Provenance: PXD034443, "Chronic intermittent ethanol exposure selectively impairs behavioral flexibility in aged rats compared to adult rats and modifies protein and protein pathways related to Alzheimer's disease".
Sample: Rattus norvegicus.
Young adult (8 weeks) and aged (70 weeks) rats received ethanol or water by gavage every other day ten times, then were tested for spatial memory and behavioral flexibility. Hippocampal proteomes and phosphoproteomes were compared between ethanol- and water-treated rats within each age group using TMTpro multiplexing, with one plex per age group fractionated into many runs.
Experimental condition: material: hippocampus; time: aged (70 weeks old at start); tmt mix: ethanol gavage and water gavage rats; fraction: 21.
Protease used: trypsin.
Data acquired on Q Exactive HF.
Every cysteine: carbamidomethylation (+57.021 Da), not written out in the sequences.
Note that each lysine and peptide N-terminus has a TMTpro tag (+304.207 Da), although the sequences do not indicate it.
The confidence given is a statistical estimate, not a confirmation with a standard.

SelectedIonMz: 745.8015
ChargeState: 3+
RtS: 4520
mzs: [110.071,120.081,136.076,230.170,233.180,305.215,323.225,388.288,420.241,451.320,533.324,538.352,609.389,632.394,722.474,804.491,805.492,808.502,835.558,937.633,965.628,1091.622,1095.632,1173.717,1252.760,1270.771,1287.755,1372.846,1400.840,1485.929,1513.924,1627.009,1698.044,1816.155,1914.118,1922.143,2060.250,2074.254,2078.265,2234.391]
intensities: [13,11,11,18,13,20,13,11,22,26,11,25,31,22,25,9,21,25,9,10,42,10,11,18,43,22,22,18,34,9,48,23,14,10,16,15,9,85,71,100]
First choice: DLKPE(-18.01)NLLLASK (good)
Mods: dehydration on E5; Molecular formula: C84[13C]21H178N18[15N]6O27; Error: +0.3 ppm; Cleavages seen: 10 of 11; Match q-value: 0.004; Neutral mass: 2234.383 Da; Residues the ladder does not order: P4-E5
Ion assignments:
y1 451.320
y2 538.352
y3 609.389
y4 722.474
y5 835.558
y9 1270.771
y11 1816.155
b1 420.241
b2 533.324
b3 965.628
b5 1173.717
b6 1287.755
b7 1400.840
b8 1513.924
b9 1627.009
b10 1698.044
y9-18 1252.760
b9-17(2+) 805.492
a3 937.633
a7 1372.846
a8 1485.929
whole tag 305.215